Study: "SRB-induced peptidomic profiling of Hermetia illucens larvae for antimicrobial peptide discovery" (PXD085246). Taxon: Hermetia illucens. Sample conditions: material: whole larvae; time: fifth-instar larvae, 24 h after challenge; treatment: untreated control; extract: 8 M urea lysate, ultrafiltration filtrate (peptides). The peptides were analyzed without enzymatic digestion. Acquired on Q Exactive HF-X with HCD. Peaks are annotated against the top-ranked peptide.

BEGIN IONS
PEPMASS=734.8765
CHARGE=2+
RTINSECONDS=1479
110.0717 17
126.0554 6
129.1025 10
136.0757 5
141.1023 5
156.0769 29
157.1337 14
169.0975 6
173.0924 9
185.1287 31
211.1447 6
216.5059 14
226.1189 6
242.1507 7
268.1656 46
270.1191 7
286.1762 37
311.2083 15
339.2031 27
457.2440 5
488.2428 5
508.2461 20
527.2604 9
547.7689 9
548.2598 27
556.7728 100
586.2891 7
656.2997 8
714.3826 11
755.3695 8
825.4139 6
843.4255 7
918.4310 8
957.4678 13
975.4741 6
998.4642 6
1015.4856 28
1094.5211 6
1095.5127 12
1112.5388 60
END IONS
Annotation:
156.0769: y1
270.1191: y2
527.2604: y4
656.2997: y5
755.3695: y6
918.4310: y7
1015.4856: y8
508.2461: y8++
1112.5388: y9
556.7728: y9++
185.1287: b2
286.1762: b3
714.3826: b7
998.4642: y8-NH3
1094.5211: y9-H2O
1095.5127: y9-NH3
547.7689: y9-H2O++
548.2598: y9-NH3++
268.1656: b3-H2O
339.2031: b4-H2O
157.1337: a2
141.1023: int. AP-CO
169.0975: int. AP
173.0924: int. AT
457.2440: int. PPYV
586.2891: int. PPYVE
110.0717: Imm-H
136.0757: Imm-Y
Candidate peptides:
#1 LATAPPYVEKENH, 0.99
Elemental formula: C66H101N17O21; Calculated mass: 1467.7358 Da; Error: +1.8 ppm; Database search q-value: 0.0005; Neutral mass: 1467.738 Da; Residues whose order the peaks leave open: L1-A2, K10-E11